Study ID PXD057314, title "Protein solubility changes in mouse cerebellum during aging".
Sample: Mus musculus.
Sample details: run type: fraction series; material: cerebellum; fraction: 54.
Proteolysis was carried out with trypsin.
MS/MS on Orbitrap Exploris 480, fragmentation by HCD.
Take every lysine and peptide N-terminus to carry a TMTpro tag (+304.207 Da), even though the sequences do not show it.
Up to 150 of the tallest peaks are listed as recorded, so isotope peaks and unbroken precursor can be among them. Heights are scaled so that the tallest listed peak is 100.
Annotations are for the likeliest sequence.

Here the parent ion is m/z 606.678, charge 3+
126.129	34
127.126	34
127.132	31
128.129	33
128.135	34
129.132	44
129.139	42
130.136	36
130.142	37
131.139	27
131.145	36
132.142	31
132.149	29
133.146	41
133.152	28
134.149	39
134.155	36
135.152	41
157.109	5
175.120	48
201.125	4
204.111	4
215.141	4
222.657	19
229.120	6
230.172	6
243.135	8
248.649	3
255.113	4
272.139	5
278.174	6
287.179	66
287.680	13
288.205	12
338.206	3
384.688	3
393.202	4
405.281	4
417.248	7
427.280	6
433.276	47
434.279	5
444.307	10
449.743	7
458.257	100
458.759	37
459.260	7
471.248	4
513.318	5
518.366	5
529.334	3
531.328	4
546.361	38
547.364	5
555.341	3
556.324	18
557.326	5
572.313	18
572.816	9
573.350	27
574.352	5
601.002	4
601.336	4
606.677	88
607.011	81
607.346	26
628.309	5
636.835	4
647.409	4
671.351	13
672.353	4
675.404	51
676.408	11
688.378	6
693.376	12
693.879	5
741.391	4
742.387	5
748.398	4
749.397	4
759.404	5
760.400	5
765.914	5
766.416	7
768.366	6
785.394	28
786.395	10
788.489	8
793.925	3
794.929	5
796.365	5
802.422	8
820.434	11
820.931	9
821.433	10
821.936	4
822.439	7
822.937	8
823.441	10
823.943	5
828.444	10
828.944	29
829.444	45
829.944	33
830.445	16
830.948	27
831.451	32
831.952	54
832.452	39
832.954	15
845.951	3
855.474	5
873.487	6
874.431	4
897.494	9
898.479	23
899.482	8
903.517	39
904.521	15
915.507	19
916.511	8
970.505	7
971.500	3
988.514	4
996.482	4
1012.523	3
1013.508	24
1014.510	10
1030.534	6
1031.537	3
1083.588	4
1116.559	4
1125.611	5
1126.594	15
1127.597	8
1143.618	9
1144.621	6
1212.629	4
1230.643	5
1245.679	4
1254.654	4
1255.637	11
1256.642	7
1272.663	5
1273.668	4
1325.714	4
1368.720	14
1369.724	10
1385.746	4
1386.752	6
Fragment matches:
458.257: y7^2
606.677: precursor^3
607.011: precursor^3+i
287.179: y4^2
675.404: b3
175.120: y1
433.276: b1
129.132: tag reporter
129.139: tag reporter
135.152: tag reporter
133.146: tag reporter
903.517: b5
134.149: tag reporter
546.361: b2
458.759: y7^2+i
130.142: tag reporter
130.136: tag reporter
131.145: tag reporter
134.155: tag reporter
127.126: tag reporter
128.135: tag reporter
126.129: tag reporter
128.129: tag reporter
132.142: tag reporter
127.132: tag reporter
132.149: tag reporter
785.394: y6-NH3
133.152: tag reporter
131.139: tag reporter
573.350: y4
607.346: precursor^3+2i
1013.508: y8-NH3
898.479: y7-NH3
915.507: y7
222.657: y3^2
556.324: y4-NH3
572.313: y9^2
1126.594: y9-NH3
904.521: b5+i
1368.720: y11-NH3
671.351: y5-NH3
287.680: y4^2+i
288.205: y2
693.376: y11^2
676.408: b3+i
1255.637: y10-NH3
1369.724: y11-NH3+i
444.307: y3
786.395: y6-NH3+i
1014.510: y8-NH3+i
1143.618: y9
897.494: y7-H2O
572.816: y9^2+i
788.489: b4
802.422: y6
916.511: y7+i
1127.597: y9-NH3+i
243.135: LE internal
899.482: y7-NH3+i
766.416: b10^2+i
1256.642: y10-NH3+i
459.260: y7^2+2i
449.743: y7-NH3^2
229.120: LD internal
688.378: y5
1386.752: y11+i
427.280: y3-NH3
278.174: y4-H2O^2
1144.621: y9+i
1030.534: y8
434.279: b1+i
574.352: y4+i
1125.611: y9-H2O
547.364: b2+i
157.109: y1-H2O
765.914: b10^2
557.326: y4-NH3+i
693.879: y11^2+i
1272.663: y10
518.366: a2
201.125: LD-CO internal
647.409: a3
1273.668: y10+i
405.281: a1
471.248: LELD internal
636.835: y10^2
601.002: precursor-NH3^3
215.141: LE-CO internal
672.353: y5-NH3+i
601.336: precursor-NH3^3+i
1385.746: y11
393.202: y6-NH3^2
1254.654: y10-H2O
1245.679: b8
529.334: b2-NH3
555.341: y4-H2O
1012.523: y8-H2O
1031.537: y8+i
Top candidate: QLELDLNDERLR (confidence 99%)
Modifications: only the fixed ones
Formula: C71[13C]7H133N21[15N]2O26
Intensity explained: 78%
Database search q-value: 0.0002
Order not shown by the fragments: none